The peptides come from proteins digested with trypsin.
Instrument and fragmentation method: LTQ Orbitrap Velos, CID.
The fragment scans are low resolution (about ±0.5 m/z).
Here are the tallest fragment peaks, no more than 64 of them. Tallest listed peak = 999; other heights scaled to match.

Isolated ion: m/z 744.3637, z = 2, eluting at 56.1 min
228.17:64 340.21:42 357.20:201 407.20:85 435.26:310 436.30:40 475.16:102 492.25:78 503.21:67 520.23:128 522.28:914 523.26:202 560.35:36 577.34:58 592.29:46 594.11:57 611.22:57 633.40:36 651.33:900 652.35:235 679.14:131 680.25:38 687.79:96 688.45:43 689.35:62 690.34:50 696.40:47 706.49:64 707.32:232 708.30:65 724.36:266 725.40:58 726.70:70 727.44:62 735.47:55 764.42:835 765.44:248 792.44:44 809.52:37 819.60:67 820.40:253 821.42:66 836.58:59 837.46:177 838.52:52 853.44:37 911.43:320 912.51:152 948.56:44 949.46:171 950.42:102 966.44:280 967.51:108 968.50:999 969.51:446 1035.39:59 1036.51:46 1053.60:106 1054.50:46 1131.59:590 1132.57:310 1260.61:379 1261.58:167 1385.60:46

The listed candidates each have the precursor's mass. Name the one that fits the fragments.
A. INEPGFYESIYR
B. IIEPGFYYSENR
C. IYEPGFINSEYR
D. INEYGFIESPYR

The answer is D. How many b and y ions match? 7 for A, 5 for B, 5 for C and 17 for D.

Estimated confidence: firm, 99%
Marked peaks: b_2 at 228.17, b_3-NH3 at 340.21, b_3 at 357.20, y_3 at 435.26, y_3 isotope at 436.30, a_4 at 492.25, b_4-NH3 at 503.21, b_4 at 520.23, y_4 at 522.28, y_4 isotope at 523.26, b_5-NH3 at 560.35, b_5 at 577.34, y_5-H2O at 633.40, y_5 at 651.33, y_5 isotope at 652.35, y_11++ at 687.79, a_6 at 696.40, b_6-NH3 at 707.32, b_6-NH3 isotope at 708.30, b_6 at 724.36, b_6 isotope at 725.40, precursor-H2O++ at 735.47, y_6 at 764.42, y_6 isotope at 765.44, a_7 at 809.52, b_7-NH3 at 820.40, b_7-NH3 isotope at 821.42, b_7 at 837.46, b_7 isotope at 838.52, y_7 at 911.43, y_7 isotope at 912.51, b_8-H2O at 948.56, b_8-NH3 at 949.46, b_8-NH3 isotope at 950.42, b_8 at 966.44, b_8 isotope at 967.51, y_8 at 968.50, y_8 isotope at 969.51, b_9 at 1053.60, b_9 isotope at 1054.50, y_9 at 1131.59, y_9 isotope at 1132.57, y_10 at 1260.61, y_10 isotope at 1261.58